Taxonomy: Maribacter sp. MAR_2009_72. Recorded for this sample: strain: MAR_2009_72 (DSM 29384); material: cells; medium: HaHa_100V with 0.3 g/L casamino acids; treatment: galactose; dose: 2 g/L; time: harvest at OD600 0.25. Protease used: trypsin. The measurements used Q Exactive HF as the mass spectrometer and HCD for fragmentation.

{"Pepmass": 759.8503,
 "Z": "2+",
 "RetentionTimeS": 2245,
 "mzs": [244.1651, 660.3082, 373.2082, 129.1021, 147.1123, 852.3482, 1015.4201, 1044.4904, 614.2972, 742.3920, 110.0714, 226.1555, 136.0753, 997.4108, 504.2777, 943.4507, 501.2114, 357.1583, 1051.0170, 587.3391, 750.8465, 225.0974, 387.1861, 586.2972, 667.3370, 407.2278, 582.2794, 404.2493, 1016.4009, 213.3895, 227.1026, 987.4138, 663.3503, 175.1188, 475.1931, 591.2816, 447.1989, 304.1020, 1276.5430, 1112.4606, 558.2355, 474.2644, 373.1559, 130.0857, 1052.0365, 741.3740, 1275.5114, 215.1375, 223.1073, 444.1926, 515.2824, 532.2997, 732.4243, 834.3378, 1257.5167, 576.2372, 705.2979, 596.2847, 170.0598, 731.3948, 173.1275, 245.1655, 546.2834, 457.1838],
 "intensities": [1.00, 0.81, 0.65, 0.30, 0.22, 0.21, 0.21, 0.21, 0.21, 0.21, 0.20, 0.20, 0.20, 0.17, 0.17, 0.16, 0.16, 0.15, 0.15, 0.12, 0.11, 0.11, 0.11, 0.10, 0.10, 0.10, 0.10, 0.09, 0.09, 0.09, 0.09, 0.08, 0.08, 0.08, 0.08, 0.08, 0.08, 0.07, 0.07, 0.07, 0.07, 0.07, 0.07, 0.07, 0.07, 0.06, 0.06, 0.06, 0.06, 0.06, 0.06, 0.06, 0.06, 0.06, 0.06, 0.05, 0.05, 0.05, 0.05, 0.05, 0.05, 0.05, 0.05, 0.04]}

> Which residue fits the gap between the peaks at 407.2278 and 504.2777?
Here the gap is 97.0499, a match for proline (P) with its residue mass of 97.0528.

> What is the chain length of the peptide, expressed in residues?
The peptide has 12 residues.

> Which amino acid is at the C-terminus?
K (lysine).

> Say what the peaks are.
y2	244.1651
y1-H2O	129.1021
y1	147.1123
b7	852.3482
b8	1015.4201
y8	1044.4904
imm H	110.0714
y2-H2O	226.1555
imm Y	136.0753
b8-H2O	997.4108
y4	504.2777
y7	943.4507
precursor-H2O²⁺	750.8465
SH internal	225.0974
y5	667.3370
y3	407.2278
y9-H2O²⁺	582.2794
a8	987.4138
b4	475.1931
y9²⁺	591.2816
a4	447.1989
b9	1112.4606
b5-H2O	558.2355
y1-NH3	130.0857
b10	1275.5114
a2	223.1073
b7-H2O	834.3378
b10-H2O	1257.5167
b5	576.2372
b6-H2O	705.2979
y2 M+1	245.1655
b4-H2O	457.1838

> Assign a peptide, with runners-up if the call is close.
YSSHTFEYPYPK [99%]

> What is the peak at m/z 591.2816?
The peak at m/z 591.2816 is assigned to y9²⁺, which represents the last 9 residues (HTFEYPYPK), charge 2+.

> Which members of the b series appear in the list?
b4, b5, b7, b8, b9 and b10.

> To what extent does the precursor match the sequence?
Theoretical m/z = 759.8486, thus error = +2.2 ppm.

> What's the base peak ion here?
Ion y2 is the peak at m/z 244.1651: the last 2 residues (PK), charge 1+.